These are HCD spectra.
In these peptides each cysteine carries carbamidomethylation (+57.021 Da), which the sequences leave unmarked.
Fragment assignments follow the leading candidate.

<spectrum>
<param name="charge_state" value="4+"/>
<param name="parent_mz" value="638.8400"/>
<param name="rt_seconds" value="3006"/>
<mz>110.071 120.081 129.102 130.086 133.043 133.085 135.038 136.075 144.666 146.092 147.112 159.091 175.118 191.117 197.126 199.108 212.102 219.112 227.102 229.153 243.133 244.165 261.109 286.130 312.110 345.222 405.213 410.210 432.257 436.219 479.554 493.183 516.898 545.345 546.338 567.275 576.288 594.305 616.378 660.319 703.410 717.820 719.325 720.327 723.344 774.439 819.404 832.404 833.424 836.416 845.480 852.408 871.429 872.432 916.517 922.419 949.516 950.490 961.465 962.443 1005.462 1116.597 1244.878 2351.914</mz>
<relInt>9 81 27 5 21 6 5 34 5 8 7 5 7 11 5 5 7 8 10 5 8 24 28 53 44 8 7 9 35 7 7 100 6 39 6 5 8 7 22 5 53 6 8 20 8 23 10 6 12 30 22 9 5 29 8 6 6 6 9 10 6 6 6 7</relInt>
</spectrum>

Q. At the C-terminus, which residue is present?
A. Arginine, R.

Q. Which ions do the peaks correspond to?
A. 175.118 = y(1), 345.222 = y(3), 432.257 = y(4), 545.345 = y(5), 616.378 = y(6), 703.410 = y(7), 774.439 = y(8), 845.480 = y(9), 916.517 = y(10), 1116.597 = y(12), 594.305 = b(5), 836.416 = b(7), 949.516 = b(8), 576.288 = b(5)-H2O, 819.404 = b(7)-NH3, 410.210 = b(7)-NH3^2+, 110.071 = immonium H

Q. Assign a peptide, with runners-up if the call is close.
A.
  QHQTVLELTETGVEAAAASAISVAR	almost certain, 99%

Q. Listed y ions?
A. y1, y3, y4, y5, y6, y7, y8, y9, y10 and y12.